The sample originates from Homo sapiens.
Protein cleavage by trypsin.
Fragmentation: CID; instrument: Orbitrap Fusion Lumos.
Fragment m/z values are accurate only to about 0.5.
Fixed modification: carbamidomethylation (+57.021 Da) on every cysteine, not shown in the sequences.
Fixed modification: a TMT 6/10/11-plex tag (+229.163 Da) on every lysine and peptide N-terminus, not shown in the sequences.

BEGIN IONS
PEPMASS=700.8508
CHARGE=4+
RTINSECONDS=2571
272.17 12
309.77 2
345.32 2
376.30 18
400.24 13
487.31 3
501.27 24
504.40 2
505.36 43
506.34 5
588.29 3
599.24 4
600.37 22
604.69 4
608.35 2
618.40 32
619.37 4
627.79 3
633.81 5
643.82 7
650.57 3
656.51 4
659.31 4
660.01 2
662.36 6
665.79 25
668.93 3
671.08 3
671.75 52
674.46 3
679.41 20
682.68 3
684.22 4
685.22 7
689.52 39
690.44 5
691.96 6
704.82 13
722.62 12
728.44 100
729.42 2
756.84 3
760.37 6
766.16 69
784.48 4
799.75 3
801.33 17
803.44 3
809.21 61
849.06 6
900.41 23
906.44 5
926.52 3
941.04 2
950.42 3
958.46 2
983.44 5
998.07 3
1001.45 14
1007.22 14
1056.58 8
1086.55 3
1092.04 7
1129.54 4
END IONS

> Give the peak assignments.
ion	m/z
y1 +K	376.30
y2 +E	505.36
y3 +L	618.40
y4 +A	689.52
b13^2	849.06
b14^2 +D	906.44
b16^2 +SN	1007.22
b16^3	671.75
b17^2 +V	1056.58
b17^3	704.82
b18^2 +A	1092.04
b18^3	728.44
b19^3 +L	766.16
b20^3 +E	809.21
y2-H2O	487.31
y3-H2O	600.37
b6-H2O	926.52
y16^3 or b16-H2O^3	665.79
y2+i	506.34
y3+i	619.37
y4+i	690.44

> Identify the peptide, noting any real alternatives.
DSVYIHDHENGAEDSNVALEK, 99%

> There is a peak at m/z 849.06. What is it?
Identity of m/z 849.06: b13^2 - the first 13 residues (DSVYIHDHENGAE), charge 2+.